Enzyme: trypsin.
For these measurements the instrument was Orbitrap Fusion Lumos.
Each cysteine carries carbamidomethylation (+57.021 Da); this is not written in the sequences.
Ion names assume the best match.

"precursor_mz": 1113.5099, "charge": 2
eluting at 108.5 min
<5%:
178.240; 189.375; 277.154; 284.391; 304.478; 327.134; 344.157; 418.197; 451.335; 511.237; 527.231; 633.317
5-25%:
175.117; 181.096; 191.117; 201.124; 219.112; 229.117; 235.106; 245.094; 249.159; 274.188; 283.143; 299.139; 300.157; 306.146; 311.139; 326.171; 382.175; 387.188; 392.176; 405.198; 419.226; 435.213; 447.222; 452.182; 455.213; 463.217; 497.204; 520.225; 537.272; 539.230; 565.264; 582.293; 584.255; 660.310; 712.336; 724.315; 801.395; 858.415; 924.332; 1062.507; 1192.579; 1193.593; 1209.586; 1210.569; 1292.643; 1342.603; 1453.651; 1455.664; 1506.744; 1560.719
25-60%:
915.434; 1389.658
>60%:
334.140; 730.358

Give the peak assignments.
191.117: a(2), 201.124: internal-DL-CO, 219.112: b(2), 229.117: internal-DL, 245.094: internal-PM[Oxidation], 249.159: internal-LY-CO, 277.154: internal-LY, 299.139: internal-YY-CO, 300.157: internal-ADL, 306.146: a(3), 326.171: internal-PLD, 327.134: internal-YY, 334.140: b(3), 387.188: y(3)-H2O, 405.198: y(3), 419.226: a(4), 447.222: b(4), 455.213: internal-PLDE, 463.217: internal-ADLY, 520.225: y(4), 537.272: internal-LYYP, 539.230: internal-PM[Oxidation]FF, 584.255: internal-PLDEE, 633.317: y(5), 730.358: y(6), 801.395: y(7), 858.415: y(8), 915.434: y(9), 1062.507: y(10), 1209.586: y(11), 1389.658: y(13)-CH4SO, 1453.651: y(13)

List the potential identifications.
FADLYYPM[Oxidation]FFGGAPLDEEK
P(correct): 0.99
Other contenders: none close

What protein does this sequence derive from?
GST C-terminal domain-containing protein (g.28384, A0A1B6FCZ7, Cuerna arida), residues 49 to 67; it is shared, with other genes numbering 2.

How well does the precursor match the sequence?
Theoretical m/z = 1113.5086, thus error = +1.1 ppm.